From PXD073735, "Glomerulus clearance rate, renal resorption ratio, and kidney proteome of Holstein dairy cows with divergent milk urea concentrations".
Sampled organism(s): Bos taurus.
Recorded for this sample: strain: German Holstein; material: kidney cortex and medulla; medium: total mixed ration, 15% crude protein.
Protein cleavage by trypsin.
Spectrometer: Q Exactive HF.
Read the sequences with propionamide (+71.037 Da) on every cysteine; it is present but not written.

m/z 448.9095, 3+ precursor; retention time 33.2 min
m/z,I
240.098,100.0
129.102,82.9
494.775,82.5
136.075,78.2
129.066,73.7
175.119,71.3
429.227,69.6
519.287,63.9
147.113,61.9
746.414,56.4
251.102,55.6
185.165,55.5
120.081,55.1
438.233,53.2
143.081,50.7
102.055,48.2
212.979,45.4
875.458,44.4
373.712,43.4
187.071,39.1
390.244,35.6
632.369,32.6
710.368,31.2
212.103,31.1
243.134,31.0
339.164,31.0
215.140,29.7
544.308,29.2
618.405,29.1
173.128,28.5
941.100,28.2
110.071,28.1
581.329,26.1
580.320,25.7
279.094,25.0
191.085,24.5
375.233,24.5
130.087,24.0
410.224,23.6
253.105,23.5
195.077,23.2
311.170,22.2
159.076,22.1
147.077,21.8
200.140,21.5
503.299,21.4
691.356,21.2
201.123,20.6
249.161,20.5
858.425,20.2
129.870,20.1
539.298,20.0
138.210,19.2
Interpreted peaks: {"y1": 175.119, "y3": 390.244, "y4": 519.287, "y5": 632.369, "y6": 746.414, "y6++": 373.712, "y7": 875.458, "y7++": 438.233, "y8++": 494.775, "y9++": 544.308, "y7-NH3": 858.425, "y7-H2O++": 429.227, "b2-H2O": 240.098, "b3-H2O": 339.164, "a1": 102.055}
Suggested sequence: EQVLENLESKR - confident
PTMs: none
Molecular formula: C56H97N17O21
Monoisotopic mass: 1343.7045 Da
Source protein: Thiosulfate sulfurtransferase (TST, P00586)
Protein positions: 166-176
Organism: Bos taurus
Cleavage: one end was not made by the enzyme
Order not shown by the fragments: E1-Q2, S9-K10